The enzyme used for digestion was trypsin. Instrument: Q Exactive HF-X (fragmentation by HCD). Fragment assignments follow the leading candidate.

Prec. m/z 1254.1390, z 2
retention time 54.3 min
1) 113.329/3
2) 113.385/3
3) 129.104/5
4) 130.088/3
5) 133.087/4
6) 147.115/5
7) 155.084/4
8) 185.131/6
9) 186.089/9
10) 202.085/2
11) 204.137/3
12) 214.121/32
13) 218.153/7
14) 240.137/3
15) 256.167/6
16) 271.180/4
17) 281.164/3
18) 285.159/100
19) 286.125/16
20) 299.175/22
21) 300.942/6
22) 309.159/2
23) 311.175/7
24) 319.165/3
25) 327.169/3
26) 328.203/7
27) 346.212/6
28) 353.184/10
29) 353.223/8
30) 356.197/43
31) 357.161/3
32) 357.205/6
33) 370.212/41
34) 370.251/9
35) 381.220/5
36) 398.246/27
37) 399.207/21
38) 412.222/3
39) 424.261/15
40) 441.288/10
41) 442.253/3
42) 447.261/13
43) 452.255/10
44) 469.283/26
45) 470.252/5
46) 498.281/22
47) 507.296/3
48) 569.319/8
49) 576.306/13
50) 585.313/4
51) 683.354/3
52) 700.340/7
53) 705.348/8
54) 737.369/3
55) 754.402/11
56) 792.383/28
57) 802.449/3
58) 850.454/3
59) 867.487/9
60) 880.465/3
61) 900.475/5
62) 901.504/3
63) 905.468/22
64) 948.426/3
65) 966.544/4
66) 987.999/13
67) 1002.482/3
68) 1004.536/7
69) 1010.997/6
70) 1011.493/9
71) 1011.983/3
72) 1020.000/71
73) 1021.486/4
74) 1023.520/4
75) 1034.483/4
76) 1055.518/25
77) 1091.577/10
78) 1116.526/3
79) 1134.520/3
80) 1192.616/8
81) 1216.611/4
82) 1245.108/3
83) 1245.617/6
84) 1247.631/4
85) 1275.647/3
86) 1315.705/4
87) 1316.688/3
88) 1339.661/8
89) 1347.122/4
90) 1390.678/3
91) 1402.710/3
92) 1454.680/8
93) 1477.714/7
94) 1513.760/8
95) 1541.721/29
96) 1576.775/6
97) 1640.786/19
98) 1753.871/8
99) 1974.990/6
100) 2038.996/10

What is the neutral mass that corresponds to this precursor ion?
2506.263 Da. Working: subtract the proton mass 1.00728 from the m/z, then multiply by 2.

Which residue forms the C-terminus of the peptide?
K, that is, lysine.

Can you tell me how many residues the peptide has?
A total of 24 residues.

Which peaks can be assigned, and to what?
- b3+, 285.159
- y19++, 1020.000
- internal NAIA, 370.212
- b2+, 214.121
- y14+, 1541.721
- y7+, 792.383
- b4+, 398.246
- b5+, 469.283
- y20++, 1055.518
- internal PGMIV, 498.281
- y8+, 905.468
- internal NAI, 299.175
- y15+, 1640.786
- internal PGM, 286.125
- y4+, 447.261
- y5+, 576.306
- y19-CH4SO++, 987.999
- b8+, 754.402
- y19+, 2038.996
- y10+, 1091.577
- a5+, 441.288
- b5-NH3+, 452.255
- a4+, 370.251
- b9+, 867.487
- y19-NH3++, 1011.493
- internal NA, 186.089
- y6+, 705.348
- y12+, 1339.661
- y11+, 1192.616
- internal AIAP, 353.223
- y13+, 1454.680
- y16+, 1753.871
- y9+, 1004.536
- y14-CH4SO+, 1477.714
- y3-H2O+, 328.203
- y2+, 218.153
- p-NH3++, 1245.617
- y19-CH4SO+, 1974.990
- internal AI, 185.131
- internal AIA, 256.167
- y3+, 346.212
- y19-H2O++, 1010.997
- y1+, 147.115
- y1-H2O+, 129.104
- b4-NH3+, 381.220
- y20-CH4SO++, 1023.520
- internal PGMIVS, 585.313
- internal PG, 155.084
- internal APGM, 357.161
- y13-CH4SO+, 1390.678
- b9-NH3+, 850.454
- b8-NH3+, 737.369
- y1-NH3+, 130.088

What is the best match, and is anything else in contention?
VNAIAPGMIVSDM[Oxidation]TSVLSEETQAK [99%]

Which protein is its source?
3-oxoacyl-[acyl-carrier protein] reductase (C122C_0885, A0ABM9V3Q7, Leuconostoc gasicomitatum), residues 179 to 202; it is shared, with other genes numbering 2.

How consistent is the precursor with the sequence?
By calculation the m/z is 1254.1220, which means an error of +13.5 ppm.

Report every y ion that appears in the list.
y1, y2, y3, y4, y5, y6, y7, y8, y9, y10, y11, y12, y13, y14, y15, y16, y19 and y20.